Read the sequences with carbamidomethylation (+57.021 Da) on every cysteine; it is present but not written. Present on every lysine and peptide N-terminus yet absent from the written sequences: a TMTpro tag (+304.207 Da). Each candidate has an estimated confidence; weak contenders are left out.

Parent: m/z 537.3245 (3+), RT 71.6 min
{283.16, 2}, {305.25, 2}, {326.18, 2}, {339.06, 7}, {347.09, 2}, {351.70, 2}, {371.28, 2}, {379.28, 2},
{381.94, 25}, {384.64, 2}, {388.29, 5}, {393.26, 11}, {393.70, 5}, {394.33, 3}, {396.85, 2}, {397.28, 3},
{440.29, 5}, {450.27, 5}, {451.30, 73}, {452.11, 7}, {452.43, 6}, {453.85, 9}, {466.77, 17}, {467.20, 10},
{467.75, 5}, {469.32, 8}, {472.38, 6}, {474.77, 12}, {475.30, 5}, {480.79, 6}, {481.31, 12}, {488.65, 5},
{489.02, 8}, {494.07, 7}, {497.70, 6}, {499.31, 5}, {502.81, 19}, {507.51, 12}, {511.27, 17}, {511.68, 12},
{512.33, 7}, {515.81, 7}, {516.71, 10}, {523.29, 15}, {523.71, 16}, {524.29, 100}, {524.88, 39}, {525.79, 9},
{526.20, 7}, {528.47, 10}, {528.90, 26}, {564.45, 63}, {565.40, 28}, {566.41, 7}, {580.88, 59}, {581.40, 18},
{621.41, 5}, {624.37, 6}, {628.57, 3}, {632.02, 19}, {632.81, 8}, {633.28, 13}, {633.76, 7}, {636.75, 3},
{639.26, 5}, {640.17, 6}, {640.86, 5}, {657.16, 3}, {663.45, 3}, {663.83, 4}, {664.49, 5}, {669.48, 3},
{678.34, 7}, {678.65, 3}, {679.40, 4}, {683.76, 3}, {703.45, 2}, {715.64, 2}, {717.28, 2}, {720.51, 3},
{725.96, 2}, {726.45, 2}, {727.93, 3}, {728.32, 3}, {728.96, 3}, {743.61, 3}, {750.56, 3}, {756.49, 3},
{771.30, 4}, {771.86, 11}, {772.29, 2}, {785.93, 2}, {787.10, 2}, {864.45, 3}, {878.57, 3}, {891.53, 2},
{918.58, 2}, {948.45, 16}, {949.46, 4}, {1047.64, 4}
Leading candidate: GAMNPSALIK
Certainty: probable
Modified residues: only the fixed ones
Theoretical neutral mass: 1608.9518 Da
Precursor mass error: -0.1 ppm
Protein: Peptidase (J4032_32375, A0ABY3WSC6)
Residues: 85-94
Measured neutral mass: 1608.952 Da
Order taken from the database: G1-N4, P5-L8
Interpreted peaks: 451.30 is y1, 564.45 is y2, 466.77 is y6++, 678.34 is b4, 523.71 is b8++ or y7++, 452.11 is y1 isotope, 565.40 is y2 isotope

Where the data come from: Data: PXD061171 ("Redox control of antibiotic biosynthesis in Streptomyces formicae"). Sampled organism(s): Streptomyces formicae. The sample: material: whole-cell biomass; medium: SFM agar; time: 5 days growth. Proteins were digested with trypsin. The measurements used Orbitrap Eclipse as the mass spectrometer and CID for fragmentation. Fragment m/z values are accurate only to about 0.5.